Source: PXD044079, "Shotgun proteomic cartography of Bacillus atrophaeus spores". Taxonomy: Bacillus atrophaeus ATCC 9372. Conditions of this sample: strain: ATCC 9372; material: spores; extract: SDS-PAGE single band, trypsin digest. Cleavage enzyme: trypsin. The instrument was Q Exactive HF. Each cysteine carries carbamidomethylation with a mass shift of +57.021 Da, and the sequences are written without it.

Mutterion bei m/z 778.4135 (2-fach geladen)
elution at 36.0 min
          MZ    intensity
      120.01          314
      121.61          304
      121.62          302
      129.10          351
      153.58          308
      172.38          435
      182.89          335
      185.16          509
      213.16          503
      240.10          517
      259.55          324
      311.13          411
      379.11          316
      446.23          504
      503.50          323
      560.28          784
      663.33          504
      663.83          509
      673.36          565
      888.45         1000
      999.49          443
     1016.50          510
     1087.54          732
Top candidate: LVQQAQSQLNGQNK, secure, 99%
Elemental formula: C64H110N22O23
Protein match: SspD (BATR1942_04475, A0ABM5LVD0)
Residues: 51-64
Order not fixed by the main ion series: L1-V2, S7-Q8, G11-K14
Matched peaks:
y8: 888.45
y5: 560.28
y10: 1087.54
y6: 673.36
y9: 1016.50
a2: 185.16
y12-H2O++ isotope: 663.83
y4: 446.23
y12-H2O++: 663.33
b2: 213.16
y1-H2O: 129.10